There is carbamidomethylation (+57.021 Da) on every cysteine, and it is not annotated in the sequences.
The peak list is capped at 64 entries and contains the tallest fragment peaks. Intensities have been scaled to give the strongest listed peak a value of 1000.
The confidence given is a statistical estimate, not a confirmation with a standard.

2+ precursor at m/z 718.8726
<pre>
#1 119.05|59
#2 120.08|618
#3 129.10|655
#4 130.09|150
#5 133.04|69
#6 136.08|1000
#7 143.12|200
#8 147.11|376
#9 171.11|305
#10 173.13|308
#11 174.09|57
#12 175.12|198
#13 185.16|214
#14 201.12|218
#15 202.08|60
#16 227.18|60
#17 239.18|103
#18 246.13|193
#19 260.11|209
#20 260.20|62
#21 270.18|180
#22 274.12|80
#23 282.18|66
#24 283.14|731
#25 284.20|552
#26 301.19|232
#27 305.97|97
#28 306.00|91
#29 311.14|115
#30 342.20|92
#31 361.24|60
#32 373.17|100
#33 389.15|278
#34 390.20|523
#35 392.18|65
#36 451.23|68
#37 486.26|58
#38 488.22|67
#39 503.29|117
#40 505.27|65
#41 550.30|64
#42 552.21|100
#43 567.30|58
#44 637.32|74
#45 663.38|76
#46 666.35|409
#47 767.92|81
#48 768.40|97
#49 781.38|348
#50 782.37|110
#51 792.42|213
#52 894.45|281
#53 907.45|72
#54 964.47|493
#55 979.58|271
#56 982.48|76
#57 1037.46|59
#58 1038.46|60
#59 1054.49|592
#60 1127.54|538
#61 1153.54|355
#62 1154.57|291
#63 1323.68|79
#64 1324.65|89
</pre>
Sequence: IGIVCLDYINEK [90%]
Theoretical neutral mass: 1435.7381 Da; Bond coverage: 10 of 11; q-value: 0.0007; Protein match: Vitamin B12 dependent methionine synthase, activation domain (CD630_17340, Q186U4); Residues: 111-122; Protein's organism: Clostridioides difficile; Precursor neutral mass: 1435.731 Da; Residues the ladder does not order: N10-E11
Fragment matches:
* 129.10 = y1-H2O
* 130.09 = y1-NH3
* 133.04 = Imm-C(cam)
* 136.08 = Imm-Y
* 143.12 = a2
* 147.11 = y1
* 171.11 = b2
* 246.13 = int. CL-CO
* 260.11 = int. VC
* 270.18 = int. GIV
* 274.12 = int. CL
* 284.20 = b3
* 373.17 = y3-NH3
* 389.15 = int. CLD
* 390.20 = y3
* 392.18 = int. LDY
* 486.26 = y4-NH3
* 488.22 = int. VCLD
* 503.29 = y4
* 505.27 = int. LDYI
* 552.21 = int. CLDY
* 666.35 = y5
* 781.38 = y6
* 894.45 = y7
* 1037.46 = y8-NH3
* 1038.46 = y8-NH3 isotope
* 1054.49 = y8
* 1153.54 = y9
* 1323.68 = y11

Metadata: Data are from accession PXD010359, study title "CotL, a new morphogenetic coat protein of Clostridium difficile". Material from Clostridioides difficile 630 was analysed. Sample conditions: strain: 630; material: spores; extract: total spore proteins, urea 8 M. Digest: trypsin. Data were collected with HCD fragmentation on Q Exactive HF.